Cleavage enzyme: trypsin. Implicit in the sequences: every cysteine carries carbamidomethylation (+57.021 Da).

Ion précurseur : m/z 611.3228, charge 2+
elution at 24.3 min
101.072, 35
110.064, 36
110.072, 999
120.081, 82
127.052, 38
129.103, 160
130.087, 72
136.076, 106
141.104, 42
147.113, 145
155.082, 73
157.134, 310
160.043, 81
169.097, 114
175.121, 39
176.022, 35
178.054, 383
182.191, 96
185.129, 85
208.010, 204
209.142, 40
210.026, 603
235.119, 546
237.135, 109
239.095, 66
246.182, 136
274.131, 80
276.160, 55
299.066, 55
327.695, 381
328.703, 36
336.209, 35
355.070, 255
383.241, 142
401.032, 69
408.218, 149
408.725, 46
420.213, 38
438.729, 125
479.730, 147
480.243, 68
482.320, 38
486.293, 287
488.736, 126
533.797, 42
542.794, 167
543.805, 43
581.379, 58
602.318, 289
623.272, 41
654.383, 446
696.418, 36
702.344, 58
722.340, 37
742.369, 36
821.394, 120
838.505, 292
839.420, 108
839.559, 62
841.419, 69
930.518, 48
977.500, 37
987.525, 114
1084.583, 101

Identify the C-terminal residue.
It is lysine (K).

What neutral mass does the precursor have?
The m/z less the proton mass (1.00728), all multiplied by 2, is 1220.631 Da.

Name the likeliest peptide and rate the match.
1. HPGSFDVVHVK: confident

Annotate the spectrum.
110.072 immonium H; 235.119 b2; 602.318 prec-H2O(2+); 542.794 y10(2+); 129.103 y1-H2O; 479.730 b9-H2O(2+); 147.113 y1; 383.241 y3; 246.182 y2; 488.736 b9(2+); 821.394 b8-H2O; 987.525 y9; 237.135 int. VH; 1084.583 y10; 120.081 immonium F; 274.131 b3-H2O; 155.082 int. PG; 130.087 y1-NH3; 581.379 y5

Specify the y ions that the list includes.
y1, y2, y3, y5, y9 and y10.

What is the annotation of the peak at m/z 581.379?
For m/z 581.379, the assignment is y5: the last 5 residues (VVHVK), charge 1+.